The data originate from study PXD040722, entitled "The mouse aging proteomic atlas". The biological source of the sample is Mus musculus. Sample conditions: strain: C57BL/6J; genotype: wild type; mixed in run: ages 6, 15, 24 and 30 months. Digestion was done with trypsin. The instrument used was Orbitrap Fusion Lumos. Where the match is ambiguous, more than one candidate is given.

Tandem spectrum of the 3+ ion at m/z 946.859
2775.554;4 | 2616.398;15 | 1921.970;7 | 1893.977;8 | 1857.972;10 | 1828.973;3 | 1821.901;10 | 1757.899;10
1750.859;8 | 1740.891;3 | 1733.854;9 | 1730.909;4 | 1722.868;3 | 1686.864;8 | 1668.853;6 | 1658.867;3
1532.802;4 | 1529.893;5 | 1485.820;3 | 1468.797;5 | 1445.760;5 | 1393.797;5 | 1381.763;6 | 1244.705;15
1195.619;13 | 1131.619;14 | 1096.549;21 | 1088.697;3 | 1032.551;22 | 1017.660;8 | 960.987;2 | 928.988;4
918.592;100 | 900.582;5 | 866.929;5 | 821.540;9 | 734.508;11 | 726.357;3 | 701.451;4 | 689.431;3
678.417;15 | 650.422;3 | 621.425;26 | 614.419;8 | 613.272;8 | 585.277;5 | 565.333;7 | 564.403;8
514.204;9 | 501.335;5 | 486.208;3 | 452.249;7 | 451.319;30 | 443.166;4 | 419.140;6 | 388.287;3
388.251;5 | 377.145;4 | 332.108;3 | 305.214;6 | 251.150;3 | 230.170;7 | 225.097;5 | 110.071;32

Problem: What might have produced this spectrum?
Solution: (+304.21)-M(+15.99)LISSEDVLHSW(+31.99)AVPSLGLK(+304.21) [good]

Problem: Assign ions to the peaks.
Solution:
451.319: y1 +K(+304.21)
564.403: y2 +L
621.425: y3 +G
734.508: y4 +L
821.540: y5 +S
918.592: y6 +P
1017.660: y7 +V
1088.697: y8 +A
1393.797: y10 +SW(+31.99)
452.249: b1 +(+304.21)-M(+15.99)
565.333: b2 +L
678.417: b3 +I
1096.549: b7
1195.619: b8 +V
1445.760: b10 +LH
1532.802: b11 +S
1750.859: b12 +W(+31.99)
1821.901: b13 +A
960.987: b14(2+) +V
900.582: y6-H2O
501.335: b2-CH4SO
614.419: b3-CH4SO
701.451: b4-CH4SO
1032.551: b7-CH4SO
1131.619: b8-CH4SO
1244.705: b9-CH4SO
1381.763: b10-CH4SO
1468.797: b11-CH4SO
1686.864: b12-CH4SO
866.929: b12-H2O(2+)
1757.899: b13-CH4SO
650.422: a3
1722.868: a12
225.097: internal HS
251.150: internal LH
332.108: internal SED
377.145: internal SW(+31.99)A
419.140: internal SSED
443.166: internal HSW(+31.99)
514.204: internal HSW(+31.99)A
110.071: imm H
305.214: tag ion

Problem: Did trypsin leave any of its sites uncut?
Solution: Missed sites: 0.

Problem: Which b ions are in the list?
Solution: b1, b2, b3, b7, b8, b10, b11, b12, b13 and b14.

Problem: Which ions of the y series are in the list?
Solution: y1, y2, y3, y4, y5, y6, y7, y8 and y10.